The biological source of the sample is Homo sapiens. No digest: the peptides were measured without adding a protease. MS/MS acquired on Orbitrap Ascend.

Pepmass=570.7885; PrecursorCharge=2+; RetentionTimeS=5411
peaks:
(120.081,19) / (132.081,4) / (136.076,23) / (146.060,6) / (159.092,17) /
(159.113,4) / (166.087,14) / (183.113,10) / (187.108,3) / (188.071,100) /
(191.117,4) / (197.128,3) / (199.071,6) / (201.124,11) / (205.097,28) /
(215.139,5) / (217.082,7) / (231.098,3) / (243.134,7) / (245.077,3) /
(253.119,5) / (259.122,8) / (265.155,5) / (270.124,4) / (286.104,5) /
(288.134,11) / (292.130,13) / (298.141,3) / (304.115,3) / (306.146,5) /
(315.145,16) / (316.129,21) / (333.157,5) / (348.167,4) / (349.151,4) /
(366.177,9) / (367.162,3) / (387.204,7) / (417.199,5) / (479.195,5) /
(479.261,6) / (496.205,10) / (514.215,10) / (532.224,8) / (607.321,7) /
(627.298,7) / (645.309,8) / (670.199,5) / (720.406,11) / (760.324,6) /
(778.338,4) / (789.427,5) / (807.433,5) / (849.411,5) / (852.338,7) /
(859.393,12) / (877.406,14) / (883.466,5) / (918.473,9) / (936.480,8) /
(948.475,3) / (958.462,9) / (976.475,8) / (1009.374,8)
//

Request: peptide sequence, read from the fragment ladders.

With m/z 570.7885 and charge 2+, the precursor has a neutral mass of 1139.562 Da.

Reading the b ions from the N-terminus, with a proton (1.007) as the start:
b? 366.177: +365.170 = residues left unassigned
b? 479.261: +113.084 = L/I
b? 607.321: +128.060 = Q
b? 720.406: +113.085 = L/I
b? 807.433: +87.027 = S
b? 936.480: +129.047 = E
From the last b ion up to MH+ less water: 186.08 = W

Together the steps give [365.170]LQLSEW, with each open stretch written as its mass. L stands for leucine or isoleucine, which have the same mass.

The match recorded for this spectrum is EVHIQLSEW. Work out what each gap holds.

Gap 365.170 -> EVH (365.170)
Its calculated mass is 1139.561 Da, and the precursor gives 1139.562.

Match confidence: confident
Peak assignments: imm. W at 159.092; a2 at 201.124; y1 at 205.097; y2-H2O at 316.129; b3-H2O at 348.167; b3 at 366.177; b4 at 479.261; b5 at 607.321; b6 at 720.406; b7-H2O at 789.427; b7 at 807.433; b8-H2O at 918.473; b8 at 936.480